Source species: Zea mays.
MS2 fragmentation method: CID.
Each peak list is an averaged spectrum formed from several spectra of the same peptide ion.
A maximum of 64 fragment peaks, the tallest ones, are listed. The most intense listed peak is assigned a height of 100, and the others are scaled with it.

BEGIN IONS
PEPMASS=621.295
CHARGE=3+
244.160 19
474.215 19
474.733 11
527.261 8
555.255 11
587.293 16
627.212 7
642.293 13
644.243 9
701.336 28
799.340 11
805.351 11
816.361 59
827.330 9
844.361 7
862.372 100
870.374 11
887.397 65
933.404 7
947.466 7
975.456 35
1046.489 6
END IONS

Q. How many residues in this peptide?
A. 17 residues long.

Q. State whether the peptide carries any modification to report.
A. The answer is no.

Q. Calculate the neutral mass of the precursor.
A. 1860.863 Da. Working: subtract the proton mass 1.00728 from the m/z, then multiply by 3.

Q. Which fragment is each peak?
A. 244.160: y2 +PK | 474.215: y4 +DD | 587.293: y5 +L | 701.336: y6 +N | 816.361: y7 +D | 887.397: y8 +A | 555.255: b5 | 642.293: b6 +S | 805.351: b7 +Y | 862.372: b8 +G | 975.456: b9 +I | 1046.489: b10 +A | 799.340: y7-NH3 | 870.374: y8-NH3 | 844.361: b8-H2O | 527.261: a5 | 947.466: a9

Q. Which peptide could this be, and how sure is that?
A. GNVHFSYGIADNLDDPK
Conf.: 99%